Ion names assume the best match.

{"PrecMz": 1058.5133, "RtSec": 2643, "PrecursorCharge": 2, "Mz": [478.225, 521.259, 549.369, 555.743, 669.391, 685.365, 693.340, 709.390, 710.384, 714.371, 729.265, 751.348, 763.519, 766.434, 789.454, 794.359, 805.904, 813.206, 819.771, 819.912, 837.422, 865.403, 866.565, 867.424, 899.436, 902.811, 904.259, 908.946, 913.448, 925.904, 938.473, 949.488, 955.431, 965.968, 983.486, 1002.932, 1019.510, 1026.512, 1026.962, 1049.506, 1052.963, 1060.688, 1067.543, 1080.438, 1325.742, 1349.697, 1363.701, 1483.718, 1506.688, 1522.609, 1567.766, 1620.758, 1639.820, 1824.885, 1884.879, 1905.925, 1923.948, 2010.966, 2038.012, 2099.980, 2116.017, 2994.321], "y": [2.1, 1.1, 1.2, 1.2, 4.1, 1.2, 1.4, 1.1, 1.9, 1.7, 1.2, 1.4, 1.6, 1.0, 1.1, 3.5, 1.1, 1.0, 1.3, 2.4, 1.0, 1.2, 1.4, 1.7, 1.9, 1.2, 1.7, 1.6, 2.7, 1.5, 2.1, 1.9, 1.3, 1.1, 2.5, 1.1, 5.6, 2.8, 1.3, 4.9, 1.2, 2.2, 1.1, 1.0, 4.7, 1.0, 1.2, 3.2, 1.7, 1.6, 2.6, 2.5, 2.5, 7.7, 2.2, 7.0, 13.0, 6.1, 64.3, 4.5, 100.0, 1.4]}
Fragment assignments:
478.225 y4
794.359 y8
865.403 y9
908.946 y18^2
965.968 y19^2
837.422 b8
938.473 b9
1567.766 b16
819.912 b17^2
1824.885 b18
1923.948 b19
2010.966 b20
1620.758 b17-18
1905.925 b19-18
1049.506 precursor-18^2
2116.017 precursor
Best hit: GQNRPGVQTQGQATGSAWVSS, probability 99%
Mass error: +1.3 ppm
Intensity explained: 52%
Backbone bonds with an ion: 11 of 20
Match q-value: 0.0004
Protein: Cornulin (CRNN, Q9UBG3)
Organism: Homo sapiens
Precursor neutral mass: 2115.012 Da
Residues the ladder does not order: G1-Q2, R4-Q8, Q10-Q12, T14-S16

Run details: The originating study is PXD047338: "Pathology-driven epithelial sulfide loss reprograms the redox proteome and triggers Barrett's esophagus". Biological source: Homo sapiens. Sample details: material: esophageal biopsy. Proteolytic enzyme: trypsin. Spectra were acquired on timsTOF Pro 2.